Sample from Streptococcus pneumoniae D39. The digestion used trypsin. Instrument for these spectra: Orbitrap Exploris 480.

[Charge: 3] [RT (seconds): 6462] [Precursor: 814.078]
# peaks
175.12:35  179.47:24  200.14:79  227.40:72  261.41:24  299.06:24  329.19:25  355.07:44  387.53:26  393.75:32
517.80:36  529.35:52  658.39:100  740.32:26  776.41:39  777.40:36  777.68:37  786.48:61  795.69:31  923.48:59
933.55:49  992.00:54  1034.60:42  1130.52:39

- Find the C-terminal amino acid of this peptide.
  R, arginine.

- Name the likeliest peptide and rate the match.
  NLTEHGYVTDFETFKEGILAR
P(correct): 0.99

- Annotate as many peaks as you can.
  175.12,y1
529.35,y5
658.39,y6
786.48,y7
393.75,y7^2+
933.55,y8
1034.60,y9
517.80,y9^2+
923.48,y16^2+
992.00,y17^2+
329.19,b3
1130.52,b10
200.14,a2

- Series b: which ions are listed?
  b3 and b10.

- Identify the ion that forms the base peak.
  The signal at m/z 658.39 is annotated y6: the last 6 residues (EGILAR), charge 1+.